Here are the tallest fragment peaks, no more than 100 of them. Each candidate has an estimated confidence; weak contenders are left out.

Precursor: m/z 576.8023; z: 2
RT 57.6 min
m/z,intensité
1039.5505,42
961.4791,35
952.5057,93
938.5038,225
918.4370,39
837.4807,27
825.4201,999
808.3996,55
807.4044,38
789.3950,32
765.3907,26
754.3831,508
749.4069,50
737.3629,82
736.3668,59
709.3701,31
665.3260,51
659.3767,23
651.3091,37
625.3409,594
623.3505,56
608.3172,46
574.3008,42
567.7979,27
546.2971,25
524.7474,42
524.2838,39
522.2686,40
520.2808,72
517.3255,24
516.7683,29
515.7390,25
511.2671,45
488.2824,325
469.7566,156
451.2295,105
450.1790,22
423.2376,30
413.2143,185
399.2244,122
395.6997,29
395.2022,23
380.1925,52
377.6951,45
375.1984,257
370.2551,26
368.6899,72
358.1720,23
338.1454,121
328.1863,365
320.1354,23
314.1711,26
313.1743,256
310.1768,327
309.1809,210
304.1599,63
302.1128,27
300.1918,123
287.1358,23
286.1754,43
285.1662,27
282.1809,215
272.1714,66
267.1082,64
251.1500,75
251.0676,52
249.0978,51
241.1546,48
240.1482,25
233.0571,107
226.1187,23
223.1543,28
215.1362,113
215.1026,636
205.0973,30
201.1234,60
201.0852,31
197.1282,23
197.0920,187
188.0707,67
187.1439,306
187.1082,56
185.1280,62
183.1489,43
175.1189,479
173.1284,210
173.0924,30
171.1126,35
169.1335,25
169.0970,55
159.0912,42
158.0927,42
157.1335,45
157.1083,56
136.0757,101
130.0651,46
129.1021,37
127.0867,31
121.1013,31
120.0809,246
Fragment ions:
y7	825.4201
b2	215.1026
y5	625.3409
y6	754.3831
y1	175.1189
b3	328.1863
b3-18	310.1768
y4	488.2824
y3	375.1984
y5^2	313.1743
y8	938.5038
b2-18	197.0920
y7^2	413.2143
y8^2	469.7566
a3	300.1918
b4	399.2244
int AEH	338.1454
int LAEH	451.2295
y6-17	737.3629
int HL	251.1500
y9^2	520.2808
y6-18^2	368.6899
int EH	267.1082
y2	304.1599
int LA	185.1280
y6-18	736.3668
a2	187.1082
y1-18	157.1083
y7-17	808.3996
int EHL	380.1925
int EH-18	249.0978
b6	665.3260
y5-17	608.3172
y6^2	377.6951
int LA-28	157.1335
int TLA	286.1754
y1-17	158.0927
y9	1039.5505
y7-18	807.4044
int AE	201.0852
int AE-28	173.0924
int HL-28	223.1543
precursor-18^2	567.7979
int LAE	314.1711
y2-17	287.1358
int AEH-18	320.1354
y3-17	358.1720
Rank 1: [Acetyl]-ATLAEHLAER (prob. 0.99)
Formula: C49H81N15O17
Error: -3.0 ppm
Intensity explained: 70%
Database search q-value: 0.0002
From protein: Uroporphyrinogen decarboxylase (PTSG_12432, F2UCL6)
Location: 2-11
Organism: Salpingoeca rosetta
Stretches of unproven order: none

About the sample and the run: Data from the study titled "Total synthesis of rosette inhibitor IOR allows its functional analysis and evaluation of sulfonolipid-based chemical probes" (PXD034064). The study examines the function and protein binding partners of the bacterial sulfonolipid IOR-1A, an inhibitor of rosette formation in the choanoflagellate Salpingoeca rosetta. Synthetic photoaffinity IOR probes were applied to live cells or lysates of S. rosetta and of the bacteria Algoriphagus machipongonensis and Echinicola pacifica. After UV crosslinking, probe-bound proteins were enriched and identified by chemical proteomics. Protease for the digest: trypsin.